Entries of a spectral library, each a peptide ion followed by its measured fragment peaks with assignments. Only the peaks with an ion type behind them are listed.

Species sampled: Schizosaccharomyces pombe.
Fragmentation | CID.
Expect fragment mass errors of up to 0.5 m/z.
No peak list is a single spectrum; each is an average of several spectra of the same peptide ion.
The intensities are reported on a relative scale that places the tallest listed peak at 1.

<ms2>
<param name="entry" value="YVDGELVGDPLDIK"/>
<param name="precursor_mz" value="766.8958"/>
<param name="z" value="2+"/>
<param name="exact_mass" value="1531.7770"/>
<msms>
<peak productMz="757.40" ab="1.00" label="y7"/>
<peak productMz="585.40" ab="0.66" label="y5"/>
<peak productMz="856.40" ab="0.47" label="y8"/>
<peak productMz="969.50" ab="0.30" label="y9"/>
<peak productMz="948.40" ab="0.28" label="b9"/>
<peak productMz="748.30" ab="0.27" label="a7"/>
<peak productMz="700.40" ab="0.23" label="y6"/>
<peak productMz="677.20" ab="0.20" label="b6"/>
<peak productMz="1273.40" ab="0.20" label="b12"/>
<peak productMz="1270.60" ab="0.17" label="y12"/>
<peak productMz="833.30" ab="0.13" label="b8"/>
<peak productMz="586.40" ab="0.12" label="y5 M+1"/>
<peak productMz="1158.40" ab="0.12" label="b11"/>
<peak productMz="857.50" ab="0.11" label="y8 M+1"/>
<peak productMz="1386.70" ab="0.10" label="b13"/>
<peak productMz="659.30" ab="0.09" label="b6-H2O"/>
<peak productMz="701.40" ab="0.07" label="y6 M+1"/>
</msms>
</ms2>
Confidence: 0.99

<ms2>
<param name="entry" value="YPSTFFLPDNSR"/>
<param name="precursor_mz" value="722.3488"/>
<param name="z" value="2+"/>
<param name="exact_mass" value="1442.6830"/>
<msms>
<peak productMz="588.30" ab="1.00" label="y5"/>
<peak productMz="848.50" ab="0.55" label="y7"/>
<peak productMz="701.40" ab="0.39" label="y6"/>
<peak productMz="713.10" ab="0.37" label="p-H2O 2+"/>
<peak productMz="995.50" ab="0.26" label="y8"/>
<peak productMz="589.40" ab="0.21" label="y5 M+1"/>
<peak productMz="849.40" ab="0.20" label="y7 M+1"/>
<peak productMz="376.20" ab="0.17" label="y3"/>
<peak productMz="1096.50" ab="0.16" label="y9"/>
<peak productMz="702.50" ab="0.16" label="y6 M+1"/>
<peak productMz="996.50" ab="0.14" label="y8 M+1"/>
<peak productMz="1183.60" ab="0.13" label="y10"/>
<peak productMz="856.30" ab="0.12" label="b7"/>
<peak productMz="1184.50" ab="0.09" label="y10 M+1"/>
<peak productMz="596.40" ab="0.09" label="b5"/>
<peak productMz="743.40" ab="0.08" label="b6"/>
</msms>
</ms2>
Confidence: 0.99